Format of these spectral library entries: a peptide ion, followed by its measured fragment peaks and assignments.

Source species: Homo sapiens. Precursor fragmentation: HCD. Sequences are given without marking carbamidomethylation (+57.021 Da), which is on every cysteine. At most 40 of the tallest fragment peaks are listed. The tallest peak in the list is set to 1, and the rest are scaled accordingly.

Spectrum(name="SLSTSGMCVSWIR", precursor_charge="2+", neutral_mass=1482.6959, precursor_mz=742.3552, peakList=[(110.071, 0.109), (120.081, 0.541), (129.102, 0.097), (130.065, 0.098), (133.043, 0.126, "imm(C(cam))"), (136.076, 0.237), (143.118, 0.132), (147.112, 0.103), (159.091, 0.228, "imm(W)"), (159.112, 0.078), (161.091, 0.085, "internal-ST-CO"), (171.076, 0.112, "internal-ST-H2O"), (171.112, 0.106), (173.128, 1.000, "a2"), (175.119, 0.258, "y1"), (189.086, 0.095, "internal-ST"), (201.123, 0.591, "b2"), (212.103, 0.107), (244.166, 0.134), (270.145, 0.151, "b3-H2O"), (288.158, 0.087, "b3"), (288.202, 0.106, "y2"), (323.207, 0.184), (371.192, 0.081, "b4-H2O"), (474.283, 0.093, "y3"), (561.314, 0.275, "y4"), (566.365, 0.431), (660.381, 0.157, "y5"), (713.434, 0.109), (715.396, 0.080), (779.367, 0.076), (820.411, 0.391, "y6"), (826.517, 0.077), (878.441, 0.095), (951.452, 0.199, "y7"), (973.586, 0.203), (1008.473, 0.498, "y8"), (1095.505, 0.414, "y9"), (1196.555, 0.210, "y10"), (1283.587, 0.372, "y11")])
Chance of being right: 0.99

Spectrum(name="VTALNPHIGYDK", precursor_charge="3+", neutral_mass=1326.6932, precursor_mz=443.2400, peakList=[(110.071, 0.271, "imm(H)"), (128.107, 0.719), (129.102, 0.219, "y1-H2O"), (130.086, 0.191, "y1-NH3"), (138.091, 0.160), (145.097, 0.361, "internal-TA-CO"), (147.113, 0.216, "y1"), (157.133, 0.470, "internal-AL-CO"), (171.149, 0.590), (173.092, 0.377, "internal-TA"), (173.128, 0.542, "a2"), (183.113, 0.303, "b2-H2O"), (185.128, 0.234, "internal-AL"), (199.144, 0.149), (201.123, 0.269, "b2"), (223.156, 0.094, "internal-HI-CO"), (226.118, 0.095), (228.134, 0.218, "internal-LN"), (235.118, 0.493, "internal-PH"), (251.150, 0.130, "internal-HI"), (262.139, 0.156, "y2"), (329.192, 0.319), (366.686, 0.426, "y6++"), (415.213, 0.345, "y7++"), (449.203, 0.099, "internal-IGYD"), (458.235, 0.109), (463.723, 0.113, "y8-NH3++"), (472.235, 0.111, "y8++"), (482.224, 0.552, "y4"), (568.289, 0.095, "internal-PHIGY"), (571.319, 0.247), (586.261, 0.150), (595.308, 0.573, "y5"), (683.313, 0.256, "internal-PHIGYD"), (686.345, 0.754), (732.365, 0.424, "y6"), (785.413, 0.095), (811.409, 0.119, "y7-H2O"), (829.418, 1.000, "y7"), (943.461, 0.141, "y8")])
Chance of being right: 0.99

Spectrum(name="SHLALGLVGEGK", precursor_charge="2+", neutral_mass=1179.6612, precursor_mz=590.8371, peakList=[(110.071, 0.038, "imm(H)"), (129.102, 0.125, "y1-H2O"), (147.112, 0.051, "y1"), (186.124, 0.042, "y2-H2O"), (199.071, 0.042), (204.134, 0.142, "y2"), (208.071, 0.054), (216.098, 0.132), (218.150, 0.039), (225.098, 1.000, "b2"), (226.081, 0.118, "internal-GEG-H2O"), (244.093, 0.193, "internal-GEG"), (320.171, 0.044, "b3-H2O"), (326.133, 0.043), (338.182, 0.512, "b3"), (343.162, 0.164, "internal-VGEG"), (390.198, 0.192, "y4"), (409.218, 0.256, "b4"), (418.268, 0.101), (482.294, 0.249), (489.266, 0.138, "y5"), (522.302, 0.127, "b5"), (527.280, 0.205), (531.351, 0.051), (536.319, 0.041), (582.327, 0.100, "p-NH3++"), (621.332, 0.098), (632.398, 0.197), (659.370, 0.259, "y7"), (700.364, 0.347), (724.396, 0.112), (743.435, 0.049), (752.369, 0.105), (760.463, 0.089), (772.460, 0.205, "y8"), (791.476, 0.048, "b8"), (839.422, 0.334), (843.493, 0.442, "y9"), (938.489, 0.296), (956.573, 0.460, "y10")])
Chance of being right: 0.99

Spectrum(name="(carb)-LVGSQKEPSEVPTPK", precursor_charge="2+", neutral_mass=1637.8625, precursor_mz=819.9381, peakList=[(129.102, 0.414, "a1"), (147.113, 0.168, "y1"), (157.097, 0.280, "b1"), (215.139, 0.120), (226.154, 0.144, "y2-H2O"), (240.134, 0.108), (243.135, 0.107), (244.165, 1.000, "y2"), (256.166, 0.128, "b2"), (313.188, 0.157, "b3"), (319.140, 0.263), (355.199, 0.126, "internal-KEP"), (405.212, 0.108), (424.255, 0.348, "y4-H2O"), (442.266, 0.371, "y4"), (445.102, 0.263), (492.292, 0.164), (541.333, 0.165, "y5"), (561.265, 0.132), (567.311, 0.127), (629.330, 0.114), (711.367, 0.160), (711.696, 0.183), (712.034, 0.257), (741.891, 0.283, "y14++"), (785.420, 0.173, "b7"), (793.339, 0.172), (798.435, 0.413), (803.352, 0.316), (811.429, 0.211, "p-NH3++"), (854.460, 0.561, "y8"), (886.529, 0.147), (920.483, 0.136), (973.458, 0.111), (983.497, 0.220, "y9"), (1067.045, 0.113), (1111.607, 0.174, "y10"), (1198.666, 0.327), (1261.705, 0.144), (1383.697, 0.129, "y13")])
Chance of being right: 0.99

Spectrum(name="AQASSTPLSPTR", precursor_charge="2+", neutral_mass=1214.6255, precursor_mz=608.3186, peakList=[(84.045, 0.284, "imm(Q-NH3)"), (84.081, 0.669), (85.029, 0.152), (86.061, 0.202), (86.097, 0.551, "imm(L/I)"), (89.071, 0.589), (101.071, 0.217, "imm(Q)"), (102.055, 0.106), (110.071, 0.433), (120.081, 0.080), (129.102, 0.873), (130.086, 0.149), (136.076, 0.135), (143.118, 0.212), (145.097, 0.123), (147.113, 0.175), (155.081, 0.134), (166.049, 0.186), (171.076, 0.181), (175.119, 0.286, "y1"), (183.076, 0.566, "b2-NH3"), (200.102, 1.000, "b2"), (226.118, 0.119), (254.112, 0.119, "b3-NH3"), (271.140, 0.211, "b3"), (272.124, 0.086), (301.150, 0.095), (356.192, 0.179, "y3-NH3"), (373.220, 0.163, "y3"), (443.222, 0.103, "y4-NH3"), (460.251, 0.152, "y4"), (485.271, 0.090), (653.363, 0.094, "y6-NH3"), (670.387, 0.734, "y6"), (720.416, 0.168), (771.436, 0.134, "y7"), (814.398, 0.232), (858.465, 0.245, "y8"), (945.501, 0.294, "y9"), (1016.538, 0.541, "y10")])
Chance of being right: 0.99